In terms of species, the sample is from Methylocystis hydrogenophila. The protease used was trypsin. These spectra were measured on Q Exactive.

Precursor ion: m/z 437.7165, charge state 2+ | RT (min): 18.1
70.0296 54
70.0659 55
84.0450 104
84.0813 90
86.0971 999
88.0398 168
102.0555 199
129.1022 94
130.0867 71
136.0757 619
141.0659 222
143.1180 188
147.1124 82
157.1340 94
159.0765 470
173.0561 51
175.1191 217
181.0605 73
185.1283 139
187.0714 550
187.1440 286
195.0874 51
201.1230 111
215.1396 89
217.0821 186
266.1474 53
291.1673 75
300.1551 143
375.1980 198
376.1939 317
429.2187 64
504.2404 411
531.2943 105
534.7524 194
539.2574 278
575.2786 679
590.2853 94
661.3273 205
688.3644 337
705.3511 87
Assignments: 175.1191 (y1 +R) | 375.1980 (y3 +AE) | 504.2404 (y4 +E) | 575.2786 (y5 +A) | 688.3644 (y6 +L) | 187.0714 (b2 +GE) | 300.1551 (b3 +L) | 159.0765 (a2) | 157.1340 (int. LA-CO) | 185.1283 (int. LA) | 84.0450 (imm E-H2O) | 86.0971 (imm L/I) | 102.0555 (imm E)
Peptide call: GELAEAER
Confidence in the match: near certain
Modifications: none; Calculated mass: 873.4192 Da; Error: -0.9 ppm; Matched intensity: 53%; Cleavages seen: 5 of 7; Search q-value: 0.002; Protein match: ATP synthase subunit b (atpF, A0ABX6EFT6); Neutral mass: 873.418 Da